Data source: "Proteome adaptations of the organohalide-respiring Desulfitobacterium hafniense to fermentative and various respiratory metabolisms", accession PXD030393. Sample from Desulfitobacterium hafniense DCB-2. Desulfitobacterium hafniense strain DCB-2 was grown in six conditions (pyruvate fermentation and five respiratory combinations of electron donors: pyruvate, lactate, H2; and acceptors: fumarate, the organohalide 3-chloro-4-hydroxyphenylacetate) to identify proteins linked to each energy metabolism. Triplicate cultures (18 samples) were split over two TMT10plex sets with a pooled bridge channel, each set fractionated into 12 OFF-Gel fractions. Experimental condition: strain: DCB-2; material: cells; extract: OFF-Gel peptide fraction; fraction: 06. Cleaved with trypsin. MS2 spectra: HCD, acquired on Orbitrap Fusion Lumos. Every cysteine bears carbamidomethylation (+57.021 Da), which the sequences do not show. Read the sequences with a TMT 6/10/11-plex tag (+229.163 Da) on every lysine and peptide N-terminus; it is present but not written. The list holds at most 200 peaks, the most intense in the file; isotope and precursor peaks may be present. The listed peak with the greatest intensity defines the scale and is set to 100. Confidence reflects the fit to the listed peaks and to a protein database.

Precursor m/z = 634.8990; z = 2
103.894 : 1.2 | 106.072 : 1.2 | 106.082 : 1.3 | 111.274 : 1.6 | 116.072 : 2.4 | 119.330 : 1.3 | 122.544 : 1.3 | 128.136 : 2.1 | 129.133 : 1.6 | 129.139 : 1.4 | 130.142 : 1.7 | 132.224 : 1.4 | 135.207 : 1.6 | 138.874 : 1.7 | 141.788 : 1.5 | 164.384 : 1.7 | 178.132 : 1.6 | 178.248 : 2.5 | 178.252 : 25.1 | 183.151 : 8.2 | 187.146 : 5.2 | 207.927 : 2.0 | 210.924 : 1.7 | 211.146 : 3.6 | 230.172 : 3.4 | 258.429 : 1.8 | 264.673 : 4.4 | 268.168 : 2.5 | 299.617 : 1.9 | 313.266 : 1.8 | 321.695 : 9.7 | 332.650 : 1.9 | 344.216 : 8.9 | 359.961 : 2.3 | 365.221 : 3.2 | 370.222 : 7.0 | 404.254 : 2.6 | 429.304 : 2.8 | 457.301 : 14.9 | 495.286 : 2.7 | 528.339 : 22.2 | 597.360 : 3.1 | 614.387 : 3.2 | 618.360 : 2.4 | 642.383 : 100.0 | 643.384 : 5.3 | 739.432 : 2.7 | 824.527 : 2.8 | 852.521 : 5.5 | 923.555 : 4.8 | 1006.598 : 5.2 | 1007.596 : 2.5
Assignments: [(344.216, "b1+"), (457.301, "b2+"), (528.339, "b3+"), (642.383, "b4+"), (739.432, "b5+"), (852.521, "b6+"), (923.555, "b7+"), (1006.598, "b8-H2O+"), (429.304, "a2+"), (614.387, "a4+"), (824.527, "a6+"), (183.151, "internal PL-CO"), (211.146, "internal PL"), (230.172, "whole tag"), (128.136, "reporter"), (129.133, "reporter"), (129.139, "reporter"), (130.142, "reporter"), (643.384, "b4+ 13C"), (1007.596, "b8-H2O+ 13C")]
Sequence: NLANPLATIL 0.99
Modified residues: only the fixed ones | Calculated monoisotopic mass: 1267.7703 Da | Species: Desulfitobacterium hafniense | Observed mass: 1267.783 Da | Peptide ends: one end was not made by the enzyme | Order not fixed by the main ion series: T8-L10